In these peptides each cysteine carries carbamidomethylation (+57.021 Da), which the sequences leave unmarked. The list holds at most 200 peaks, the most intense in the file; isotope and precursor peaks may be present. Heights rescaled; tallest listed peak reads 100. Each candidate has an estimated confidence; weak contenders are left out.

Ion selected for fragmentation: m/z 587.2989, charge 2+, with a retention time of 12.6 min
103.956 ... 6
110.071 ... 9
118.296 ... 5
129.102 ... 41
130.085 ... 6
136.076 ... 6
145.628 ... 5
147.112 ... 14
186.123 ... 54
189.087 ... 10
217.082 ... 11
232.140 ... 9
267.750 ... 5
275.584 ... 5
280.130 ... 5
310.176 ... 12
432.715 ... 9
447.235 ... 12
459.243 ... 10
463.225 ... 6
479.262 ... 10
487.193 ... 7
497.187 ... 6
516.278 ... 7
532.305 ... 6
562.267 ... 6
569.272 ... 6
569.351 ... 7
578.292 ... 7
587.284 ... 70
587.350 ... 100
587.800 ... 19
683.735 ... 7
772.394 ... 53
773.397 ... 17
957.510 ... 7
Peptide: SEGKPLDHYK, 0.99
Formula: C52H80N14O17; Precursor mass error: +0.6 ppm; Intensity explained: 49%; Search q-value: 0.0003
Marked peaks: immonium H 110.07; y1-H2O 129.10; y1-NH3 130.09; immonium Y 136.08; y1 147.11; internal GK 186.12; a2 189.09; b2 217.08; y2 310.18; b8++ 432.72; y3 447.24; y8++ 479.26; y4 562.27; precursor-H2O++ 578.29; y6 772.39; y6 iso1 773.40; y8 957.51

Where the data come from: This one is from Marchantia polymorpha. enzyme=trypsin. Fragmentation: HCD; instrument: Q Exactive Plus.